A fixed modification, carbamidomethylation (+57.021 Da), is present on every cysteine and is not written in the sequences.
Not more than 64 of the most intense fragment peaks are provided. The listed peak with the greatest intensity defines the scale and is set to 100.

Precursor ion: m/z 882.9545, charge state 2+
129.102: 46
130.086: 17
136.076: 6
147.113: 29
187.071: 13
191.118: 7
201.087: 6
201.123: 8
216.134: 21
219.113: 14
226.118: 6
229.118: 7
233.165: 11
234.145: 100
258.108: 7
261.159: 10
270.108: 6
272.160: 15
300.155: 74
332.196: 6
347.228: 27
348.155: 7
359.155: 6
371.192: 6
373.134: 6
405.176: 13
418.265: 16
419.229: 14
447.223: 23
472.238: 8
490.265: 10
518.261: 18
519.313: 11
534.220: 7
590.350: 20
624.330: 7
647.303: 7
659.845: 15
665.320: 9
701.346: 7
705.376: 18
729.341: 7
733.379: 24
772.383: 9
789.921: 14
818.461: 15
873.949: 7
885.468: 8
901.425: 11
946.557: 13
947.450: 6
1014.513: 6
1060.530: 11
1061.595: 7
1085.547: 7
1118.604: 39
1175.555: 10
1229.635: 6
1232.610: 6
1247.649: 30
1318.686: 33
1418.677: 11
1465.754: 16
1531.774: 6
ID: ADIFAEGDKIDATAISK [0.99]
PTMs: none | Calculated mass: 1763.8941 Da | Precursor error: +0.2 ppm | Bond coverage: 14 of 16 | Protein match: Large ribosomal subunit protein uL3 (rplC, C7GD05) | Species: Roseburia intestinalis
Assignments:
| m/z | ion |
|---|---|
| 234.145 | y2+ |
| 300.155 | b3+ |
| 129.102 | y1-H2O+ |
| 1118.604 | y11+ |
| 1318.686 | y13+ |
| 1247.649 | y12+ |
| 147.113 | y1+ |
| 347.228 | y3+ |
| 733.379 | y14++ |
| 447.223 | b4+ |
| 216.134 | y2-H2O+ |
| 590.350 | y6+ |
| 705.376 | y7+ |
| 518.261 | b5+ |
| 130.086 | y1-NH3+ |
| 418.265 | y4+ |
| 1465.754 | y14+ |
| 659.845 | y13++ |
| 272.160 | a3+ |
| 818.461 | y8+ |
| 219.113 | internal-FA |
| 789.921 | y15++ |
| 419.229 | a4+ |
| 405.176 | internal-FAEG |
| 946.557 | y9+ |
| 187.071 | b2+ |
| 519.313 | y5+ |
| 233.165 | internal-IF-CO |
| 1418.677 | b14+ |
| 1060.530 | b10+ |
| 1175.555 | b11+ |
| 261.159 | internal-IF |
| 490.265 | a5+ |
| 665.320 | b13-H2O++ |
| 201.123 | internal-IS |
| 472.238 | internal-DKID |
| 624.330 | y12++ |
| 258.108 | internal-AEG |
| 191.118 | internal-FA-CO |
| 348.155 | internal-FAE |
| 873.949 | precursor-H2O++ |
| 229.118 | internal-DI |
| 647.303 | b6+ |
| 332.196 | internal-IFA |
| 1531.774 | b15+ |
| 359.155 | internal-DATA |
| 1229.635 | y12-H2O+ |
| 201.087 | internal-AE |
| 947.450 | b9+ |
| 373.134 | internal-AEGD |

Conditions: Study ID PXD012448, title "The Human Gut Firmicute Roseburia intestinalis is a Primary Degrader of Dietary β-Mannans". Sample from Roseburia intestinalis L1-82. Sample conditions: strain: L1-82; genome: PRJNA30005; medium: YCFA with 0.5% glucose; time: mid-exponential phase. The peptides result from digestion with trypsin. Spectra from Q Exactive, fragmentation method HCD.